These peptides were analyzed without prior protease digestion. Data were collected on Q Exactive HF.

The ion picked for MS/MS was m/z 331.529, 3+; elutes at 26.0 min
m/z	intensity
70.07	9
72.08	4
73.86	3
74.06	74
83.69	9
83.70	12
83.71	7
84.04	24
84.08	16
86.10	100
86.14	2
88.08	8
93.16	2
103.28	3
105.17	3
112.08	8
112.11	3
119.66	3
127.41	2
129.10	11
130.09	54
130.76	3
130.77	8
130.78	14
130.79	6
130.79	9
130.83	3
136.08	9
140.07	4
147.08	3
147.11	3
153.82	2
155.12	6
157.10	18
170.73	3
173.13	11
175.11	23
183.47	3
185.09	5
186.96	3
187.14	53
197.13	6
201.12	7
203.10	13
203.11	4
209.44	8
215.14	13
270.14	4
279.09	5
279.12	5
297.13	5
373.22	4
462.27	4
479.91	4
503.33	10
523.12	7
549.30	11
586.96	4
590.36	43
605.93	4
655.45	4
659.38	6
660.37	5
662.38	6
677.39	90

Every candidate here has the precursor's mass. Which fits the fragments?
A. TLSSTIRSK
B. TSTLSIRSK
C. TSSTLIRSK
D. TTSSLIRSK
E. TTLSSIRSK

E.

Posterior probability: 0.99
Labelled peaks: 147.11 (y1); 74.06 (y1++); 503.33 (y4); 590.36 (y5); 677.39 (y6); 203.10 (b2); 129.10 (y1-H2O); 130.09 (y1-NH3); 373.22 (y3-NH3); 659.38 (y6-H2O); 660.37 (y6-NH3); 185.09 (b2-H2O); 175.11 (a2); 173.13 (internal LS-CO); 187.14 (internal TL-CO); 197.13 (internal TL-H2O); 201.12 (internal LS); 215.14 (internal TL); 84.08 (Imm-K-NH3); 86.10 (Imm-L/I)